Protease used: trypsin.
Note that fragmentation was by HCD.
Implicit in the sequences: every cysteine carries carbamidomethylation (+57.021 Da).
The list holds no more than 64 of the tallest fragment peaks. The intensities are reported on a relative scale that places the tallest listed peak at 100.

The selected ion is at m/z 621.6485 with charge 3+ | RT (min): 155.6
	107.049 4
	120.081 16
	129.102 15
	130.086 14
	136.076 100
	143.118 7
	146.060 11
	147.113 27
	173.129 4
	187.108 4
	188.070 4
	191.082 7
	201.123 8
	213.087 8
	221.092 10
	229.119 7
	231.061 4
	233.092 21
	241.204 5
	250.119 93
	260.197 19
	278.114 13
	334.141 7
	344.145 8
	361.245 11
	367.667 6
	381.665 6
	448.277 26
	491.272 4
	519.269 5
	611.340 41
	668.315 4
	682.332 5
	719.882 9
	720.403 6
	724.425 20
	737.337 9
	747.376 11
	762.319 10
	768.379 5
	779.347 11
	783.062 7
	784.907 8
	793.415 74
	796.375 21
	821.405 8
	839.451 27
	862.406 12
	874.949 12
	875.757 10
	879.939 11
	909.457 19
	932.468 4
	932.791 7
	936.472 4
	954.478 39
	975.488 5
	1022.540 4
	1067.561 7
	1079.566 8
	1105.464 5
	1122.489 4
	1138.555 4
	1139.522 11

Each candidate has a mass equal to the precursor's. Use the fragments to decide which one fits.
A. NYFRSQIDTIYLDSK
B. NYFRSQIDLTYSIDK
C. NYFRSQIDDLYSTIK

Select C (NYFRSQIDDLYSTIK). For the b and y ions, the match counts are 11 for A, 11 for B and 17 for C.

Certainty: 99%
Matched peaks:
y1 147.113
y2 260.197
y3 361.245
y4 448.277
y5 611.340
y6 724.425
y7 839.451
y8 954.478
y9 1067.561
y12++ 719.882
y13++ 793.415
y14++ 874.949
b2 278.114
b5 668.315
b6 796.375
b7 909.457
b9 1139.522
y1-H2O 129.102
y1-NH3 130.086
y8-H2O 936.472
y13-NH3++ 784.907
b6-NH3 779.347
b9-NH3 1122.489
a2 250.119
a6 768.379
internal ID-CO 201.123
internal ID 229.119
internal DD 231.061
internal IDD 344.145
internal FRSQ 519.269
imm. F 120.081
imm. Y 136.076